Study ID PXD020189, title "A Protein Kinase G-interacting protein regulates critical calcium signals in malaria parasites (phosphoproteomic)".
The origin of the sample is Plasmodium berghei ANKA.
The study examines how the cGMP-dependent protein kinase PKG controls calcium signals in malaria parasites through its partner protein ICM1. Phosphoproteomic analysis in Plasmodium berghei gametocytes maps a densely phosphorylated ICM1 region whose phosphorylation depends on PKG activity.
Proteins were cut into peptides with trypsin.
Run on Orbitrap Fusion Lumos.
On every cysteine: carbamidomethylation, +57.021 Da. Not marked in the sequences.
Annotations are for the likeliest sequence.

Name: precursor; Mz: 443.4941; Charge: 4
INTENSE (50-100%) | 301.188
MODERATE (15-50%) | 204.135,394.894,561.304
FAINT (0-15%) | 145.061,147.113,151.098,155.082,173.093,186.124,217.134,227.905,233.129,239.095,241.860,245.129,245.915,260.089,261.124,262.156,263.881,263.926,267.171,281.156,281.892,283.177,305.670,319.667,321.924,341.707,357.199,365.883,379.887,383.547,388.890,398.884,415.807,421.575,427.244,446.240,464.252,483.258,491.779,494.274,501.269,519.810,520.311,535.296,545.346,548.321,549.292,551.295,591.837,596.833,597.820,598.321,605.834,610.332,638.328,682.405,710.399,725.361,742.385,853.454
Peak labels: b2+ at 145.061, y1+ at 147.113, y3++ at 151.098, int(PG) at 155.082, y2-H2O+ at 186.124, y2+ at 204.135, int(PF-CO) at 217.134, int(PY-CO) at 233.129, int(PF) at 245.129, b3+ at 260.089, int(PY) at 261.124, y5++ at 281.156, y3-H2O+ at 283.177, y3+ at 301.188, b6++ at 319.667, y4-H2O+ at 446.240, y4+ at 464.252, b5-H2O+ at 483.258, int(DKLH) at 494.274, b5+ at 501.269, b10++ at 549.292, y5+ at 561.304, b11-H2O++ at 596.833, b11++ at 605.834, a6+ at 610.332, b6+ at 638.328, b7+ at 725.361, b8+ at 853.454
Matches:
1. SGDKLHSKPFLPYPGK [99%]
Modified residues: none | Elemental formula: C83H127N21O22 | Precursor mass error: +0.5 ppm | Intensity explained: 61% | Taxon: Plasmodium berghei | Precursor neutral mass: 1769.947 Da | Order not shown by the fragments: S1-G2, K4-L5, P9-F10